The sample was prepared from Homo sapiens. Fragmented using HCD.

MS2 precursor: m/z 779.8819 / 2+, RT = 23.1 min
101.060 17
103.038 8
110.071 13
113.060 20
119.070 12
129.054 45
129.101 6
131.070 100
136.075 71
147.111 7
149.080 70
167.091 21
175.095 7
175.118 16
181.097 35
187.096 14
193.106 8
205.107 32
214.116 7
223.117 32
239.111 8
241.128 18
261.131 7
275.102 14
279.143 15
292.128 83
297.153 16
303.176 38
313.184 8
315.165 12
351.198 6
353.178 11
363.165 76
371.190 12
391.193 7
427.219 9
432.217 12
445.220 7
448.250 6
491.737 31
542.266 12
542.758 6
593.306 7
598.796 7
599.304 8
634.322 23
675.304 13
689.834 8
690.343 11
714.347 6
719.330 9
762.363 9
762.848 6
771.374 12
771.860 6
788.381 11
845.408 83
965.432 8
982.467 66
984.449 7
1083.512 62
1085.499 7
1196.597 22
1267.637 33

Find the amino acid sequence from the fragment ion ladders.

Precursor m/z = 779.8819, charge = 2+, neutral mass = 1557.749 Da.

y-ion ladder, read starting at the C-terminus, from H2O plus a proton (19.018):
y1 175.118: +156.100 = R
y2 303.176: +128.058 = Q
y3 432.217: +129.041 = E
y5 675.304: +243.087 = a gap that may be D + Q, or E + N, or G + W (this step gives no order)
y6 788.381: +113.077 = L/I
y7 845.408: +57.027 = G
y8 982.467: +137.059 = H
y9 1083.512: +101.045 = T
y10 1196.597: +113.085 = L/I
y11 1267.637: +71.040 = A
Whole peptide (MH+) minus the last y ion: 291.12 = a gap that may be Q + Y (this step gives no order)

Stepping through the b ions from the N-terminus, beginning from a proton (1.007):
b2 292.128: +291.121 = a gap that may be Q + Y (this step gives no order)
b3 363.165: +71.037 = A
b? 771.374: +408.209 = residues left unassigned

Putting the steps together: [gap 291.121]ALTHGL[gap 243.087]EQR. This is not a full sequence. Each L may be isoleucine.

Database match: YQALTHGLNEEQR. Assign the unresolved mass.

Gap 291.121 -> YQ (291.122)
Gap 243.087 -> NE (243.086)
Total: 1557.754 Da calculated, 1557.749 Da from the precursor.

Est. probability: 0.99
What each peak is:
mz,ion
175.118,y(1)
303.176,y(2)
432.217,y(3)
675.304,y(5)
788.381,y(6)
845.408,y(7)
982.467,y(8)
491.737,y(8)^2
1083.512,y(9)
542.266,y(9)^2
1196.597,y(10)
1267.637,y(11)
634.322,y(11)^2
292.128,b(2)
363.165,b(3)
771.374,b(7)
965.432,y(8)-17
689.834,y(12)-17^2
275.102,b(2)-17
239.111,int(TH)
313.184,int(QAL)
110.071,H immonium
136.075,Y immonium